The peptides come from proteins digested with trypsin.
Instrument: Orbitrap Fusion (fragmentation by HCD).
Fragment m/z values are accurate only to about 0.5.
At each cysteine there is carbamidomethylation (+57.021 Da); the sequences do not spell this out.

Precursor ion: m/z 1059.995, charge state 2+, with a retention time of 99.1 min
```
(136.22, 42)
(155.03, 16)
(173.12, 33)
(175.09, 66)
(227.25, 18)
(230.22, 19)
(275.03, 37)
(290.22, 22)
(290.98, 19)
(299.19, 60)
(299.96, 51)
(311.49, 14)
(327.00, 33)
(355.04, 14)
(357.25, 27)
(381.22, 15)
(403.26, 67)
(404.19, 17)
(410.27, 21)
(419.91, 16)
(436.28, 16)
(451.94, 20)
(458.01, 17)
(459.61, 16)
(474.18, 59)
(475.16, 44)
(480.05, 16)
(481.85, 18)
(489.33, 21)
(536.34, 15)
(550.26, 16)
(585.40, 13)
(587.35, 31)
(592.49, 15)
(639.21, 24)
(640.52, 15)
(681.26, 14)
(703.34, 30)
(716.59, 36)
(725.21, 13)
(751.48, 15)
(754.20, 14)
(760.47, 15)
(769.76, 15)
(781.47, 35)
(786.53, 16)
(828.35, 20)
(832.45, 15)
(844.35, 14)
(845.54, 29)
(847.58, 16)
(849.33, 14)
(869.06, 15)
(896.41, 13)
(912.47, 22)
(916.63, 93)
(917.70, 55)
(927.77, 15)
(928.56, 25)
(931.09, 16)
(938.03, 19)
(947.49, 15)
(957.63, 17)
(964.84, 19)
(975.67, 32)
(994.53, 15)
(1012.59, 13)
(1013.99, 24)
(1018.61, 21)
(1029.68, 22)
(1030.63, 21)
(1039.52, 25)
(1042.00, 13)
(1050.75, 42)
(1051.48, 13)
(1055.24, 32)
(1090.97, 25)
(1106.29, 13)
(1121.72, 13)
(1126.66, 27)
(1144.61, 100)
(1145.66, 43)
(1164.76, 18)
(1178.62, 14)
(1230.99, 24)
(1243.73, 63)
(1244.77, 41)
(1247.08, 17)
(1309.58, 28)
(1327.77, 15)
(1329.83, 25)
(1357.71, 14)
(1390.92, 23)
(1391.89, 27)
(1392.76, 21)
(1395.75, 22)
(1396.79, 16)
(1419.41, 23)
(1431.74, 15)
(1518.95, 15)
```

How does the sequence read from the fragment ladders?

The precursor sits at m/z 1059.995 with charge 2+, so the neutral mass is 2117.975 Da.

y ions read from the C-terminal end; the starting point is water plus a proton (19.018):
y1 175.09: +156.07 = R
y2 290.22: +115.13 = D
y3 403.26: +113.04 = L/I
y4 474.18: +70.92 = A
y5 587.35: +113.17 = L/I
y6 716.59: +129.24 = E
y7 845.54: +128.95 = E
y8 916.63: +71.09 = A
y9 1029.68: +113.05 = L/I
y10 1144.61: +114.93 = D
y11 1243.73: +99.12 = V
y12 1390.92: +147.19 = F
y13 1518.95: +128.03 = K/Q
From the last y ion to the intact peptide (MH+): 600.03 = a gap that this step does not resolve

b ions: N-terminus first, starting mass one proton (1.007):
b2 327.00: +325.99 = possibly Y + Y
b? 975.67: +648.67 = a gap that this step does not resolve

Joining the ladders at b 327.00 and y 1518.95: 274.04 = a gap that could be C(+57.02) + N, or H + H

What the steps support is [325.99 Da][274.04 Da](K/Q)FVDLAEELALDR; they leave the rest open. I and L are not distinguished.

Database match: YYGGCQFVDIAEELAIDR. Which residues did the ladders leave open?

YY accounts for the 325.99 gap (calc. 326.127).
GGC[+57.0215] accounts for the 274.04 gap (calc. 274.074).
The peptide's calculated mass is 2117.973 Da.

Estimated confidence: high
Labelled peaks: y1 (175.09), y2 (290.22), y3 (403.26), y4 (474.18), y5 (587.35), y6 (716.59), y7 (845.54), y8 (916.63), y9 (1029.68), y10 (1144.61), y11 (1243.73), y12 (1390.92), y13 (1518.95), b2 (327.00), b8 (975.67), y7-17 (828.35), y9-17 (1012.59), a2 (299.19), a8 (947.49), precursor-18^2 (1050.75), y3 isotope (404.19), y8 isotope (917.70), y10 isotope (1145.66), y11 isotope (1244.77)